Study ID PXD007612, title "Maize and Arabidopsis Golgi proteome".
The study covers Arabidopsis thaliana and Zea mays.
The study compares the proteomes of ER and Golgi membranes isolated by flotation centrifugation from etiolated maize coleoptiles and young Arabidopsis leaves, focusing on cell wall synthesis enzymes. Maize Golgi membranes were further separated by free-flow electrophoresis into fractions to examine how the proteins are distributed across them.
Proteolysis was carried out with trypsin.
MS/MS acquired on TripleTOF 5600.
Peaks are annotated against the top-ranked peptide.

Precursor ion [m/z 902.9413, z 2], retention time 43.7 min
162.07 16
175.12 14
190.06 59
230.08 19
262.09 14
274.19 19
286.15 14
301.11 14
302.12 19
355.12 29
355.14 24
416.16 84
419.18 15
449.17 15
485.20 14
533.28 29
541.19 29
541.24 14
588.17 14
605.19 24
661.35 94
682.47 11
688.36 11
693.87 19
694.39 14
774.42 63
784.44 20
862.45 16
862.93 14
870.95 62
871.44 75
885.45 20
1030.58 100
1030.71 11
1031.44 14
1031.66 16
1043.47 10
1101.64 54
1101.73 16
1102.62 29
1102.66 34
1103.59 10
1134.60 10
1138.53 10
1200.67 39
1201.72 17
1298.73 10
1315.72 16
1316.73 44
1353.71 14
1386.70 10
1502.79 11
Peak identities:
y1 175.12
y2 274.19
y4 533.28
y5 661.35
y6 774.42
y8 1030.58
y9 1101.64
y10 1200.67
y11 1315.72
y12 1386.70
y12(2+) 693.87
b1 190.06
b5 605.19
b9 1031.44
y7-17 885.45
y11-17 1298.73
b3-64 355.12
b5-64 541.19
b5-17 588.17
p-64(2+) 870.95
ND internal 230.08
NDA internal 301.11
p-64(2+) M+1 871.44
Proposed sequence: [Acetyl]-M[Oxidation]NDADVAKQIQQMVR
P(correct): 99%
Modified residues: acetylation on the N-terminus and oxidation on M1 | Elemental formula: C73H125N23O26S2 | Calculated monoisotopic mass: 1803.8608 Da | Precursor mass error: +4.0 ppm | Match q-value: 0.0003 | Order not shown by the fragments: N2-D3, K8-Q9, Q12-M13